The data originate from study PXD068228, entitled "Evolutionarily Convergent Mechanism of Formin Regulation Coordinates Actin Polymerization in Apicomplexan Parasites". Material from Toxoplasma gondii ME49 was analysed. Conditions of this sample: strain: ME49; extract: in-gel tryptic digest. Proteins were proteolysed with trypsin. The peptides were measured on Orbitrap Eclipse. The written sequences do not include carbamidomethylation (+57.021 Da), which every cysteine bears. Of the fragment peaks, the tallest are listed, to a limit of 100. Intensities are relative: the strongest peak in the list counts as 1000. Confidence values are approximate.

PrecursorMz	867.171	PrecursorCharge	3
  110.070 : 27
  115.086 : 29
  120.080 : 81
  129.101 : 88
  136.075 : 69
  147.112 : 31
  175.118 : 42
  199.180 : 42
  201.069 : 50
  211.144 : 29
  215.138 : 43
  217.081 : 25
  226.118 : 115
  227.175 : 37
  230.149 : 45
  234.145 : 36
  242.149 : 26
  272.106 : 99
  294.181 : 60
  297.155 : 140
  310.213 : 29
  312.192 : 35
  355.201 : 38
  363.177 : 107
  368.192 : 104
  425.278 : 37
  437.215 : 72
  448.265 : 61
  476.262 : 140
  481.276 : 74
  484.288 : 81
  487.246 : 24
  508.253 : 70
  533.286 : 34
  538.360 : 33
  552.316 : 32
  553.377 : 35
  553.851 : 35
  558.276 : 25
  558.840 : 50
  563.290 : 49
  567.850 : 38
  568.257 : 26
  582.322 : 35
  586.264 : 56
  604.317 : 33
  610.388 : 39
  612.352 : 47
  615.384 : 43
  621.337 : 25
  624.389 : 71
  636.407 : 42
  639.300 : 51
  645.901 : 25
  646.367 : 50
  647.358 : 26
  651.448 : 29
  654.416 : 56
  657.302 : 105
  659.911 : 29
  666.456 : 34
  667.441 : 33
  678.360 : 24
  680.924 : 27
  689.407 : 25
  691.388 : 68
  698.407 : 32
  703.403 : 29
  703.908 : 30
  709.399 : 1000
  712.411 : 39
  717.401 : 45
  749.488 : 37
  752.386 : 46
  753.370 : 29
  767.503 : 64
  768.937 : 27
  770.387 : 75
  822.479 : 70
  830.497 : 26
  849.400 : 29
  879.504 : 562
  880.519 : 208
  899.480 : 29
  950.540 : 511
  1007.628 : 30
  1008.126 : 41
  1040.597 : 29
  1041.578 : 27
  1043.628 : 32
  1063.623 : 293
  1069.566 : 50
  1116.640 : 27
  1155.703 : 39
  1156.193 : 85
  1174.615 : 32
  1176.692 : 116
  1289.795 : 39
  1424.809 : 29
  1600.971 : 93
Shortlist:
1. MSAPQAAITKPLTILLAGIPGAHISK: 0.99
Mods: none | Calculated mass: 2598.4931 Da | Bond coverage: 16 of 25 | Species: Toxoplasma gondii | Neutral mass: 2598.491 Da | Residues whose order the peaks leave open: M1-A3, P4-A6, T9-K10, P11-T13, G21-A22, H23-I24
Fragment ions: y(1) = 147.112, y(2) = 234.145, y(4) = 484.288, y(6) = 612.352, y(7) = 709.399, y(7)^2 = 355.201, y(8) = 822.479, y(9) = 879.504, y(10) = 950.540, y(11) = 1063.623, y(12) = 1176.692, y(13) = 1289.795, y(16) = 1600.971, y(20)^2 = 1007.628, y(23)^2 = 1155.703, b(6) = 586.264, b(7) = 657.302, b(8) = 770.387, b(14)^2 = 712.411, b(15)^2 = 768.937, y(1)-18 = 129.101, y(7)-18 = 691.388, y(13)-18^2 = 636.407, b(2)-18 = 201.069, b(3)-18 = 272.106, b(6)-18 = 568.257, b(7)-18 = 639.300, b(8)-18 = 752.386, b(8)-17 = 753.370, b(13)-17^2 = 647.358, b(14)-18^2 = 703.403, b(18)-18^2 = 880.519, int IL-28 = 199.180, int PL = 211.144, int IT = 215.138, int PQ = 226.118, int IL = 227.175, int TK = 230.149, int LAG = 242.149, int PLT-18 = 294.181, int APQ = 297.155, int PLT = 312.192, int PGAH = 363.177, int APQA = 368.192, int PLTI = 425.278, int PGAHI = 476.262, int PQAAI = 481.276, int PLTIL = 538.360, int PGAHIS = 563.290, int PQAAIT = 582.322, int PLTILL = 651.448, immonium H = 110.070, b(14)-18^2 iso1 = 703.908, y(20)^2 iso1 = 1008.126